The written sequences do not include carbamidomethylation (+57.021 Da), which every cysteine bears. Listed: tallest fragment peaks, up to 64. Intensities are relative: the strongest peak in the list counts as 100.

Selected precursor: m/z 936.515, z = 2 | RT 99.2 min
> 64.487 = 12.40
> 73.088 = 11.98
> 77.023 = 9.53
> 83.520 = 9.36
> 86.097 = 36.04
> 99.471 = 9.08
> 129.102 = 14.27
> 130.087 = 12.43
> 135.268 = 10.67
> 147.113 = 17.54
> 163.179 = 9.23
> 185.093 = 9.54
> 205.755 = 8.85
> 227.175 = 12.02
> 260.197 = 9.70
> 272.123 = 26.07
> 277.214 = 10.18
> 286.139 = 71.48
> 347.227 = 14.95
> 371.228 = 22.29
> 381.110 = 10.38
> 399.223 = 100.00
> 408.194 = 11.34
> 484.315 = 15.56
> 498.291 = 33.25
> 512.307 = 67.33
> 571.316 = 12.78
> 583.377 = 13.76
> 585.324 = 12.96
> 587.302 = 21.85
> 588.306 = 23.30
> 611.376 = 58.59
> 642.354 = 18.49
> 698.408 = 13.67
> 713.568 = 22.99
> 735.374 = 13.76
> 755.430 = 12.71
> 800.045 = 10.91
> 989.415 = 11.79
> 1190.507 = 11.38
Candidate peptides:
1. GDLILVSGASGFIASHTVK: 99%
Molecular formula: C84H138N22O26
Share of listed intensity explained: 62%
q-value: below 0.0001
Source protein: D-lactaldehyde dehydrogenase (CNAG_02182, J9VN11)
Position in protein: 7-25
Peak assignments:
* 147.113 = y1
* 347.227 = y3
* 571.316 = y5
* 642.354 = y6
* 286.139 = b3
* 399.223 = b4
* 512.307 = b5
* 611.376 = b6
* 698.408 = b7
* 755.430 = b8
* 129.102 = y1-H2O
* 130.087 = y1-NH3
* 371.228 = a4
* 484.315 = a5
* 583.377 = a6
* 227.175 = int(LI)
* 86.097 = immonium L/I

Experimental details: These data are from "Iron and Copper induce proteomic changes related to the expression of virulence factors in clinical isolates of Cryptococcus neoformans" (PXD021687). Organism: Cryptococcus neoformans VNI. Sample details: strain: clinical isolate 2807 (VNI); material: cytoplasmic protein extract of yeast cells; medium: minimal medium. Proteolytic enzyme: trypsin. Acquired on Q Exactive HF.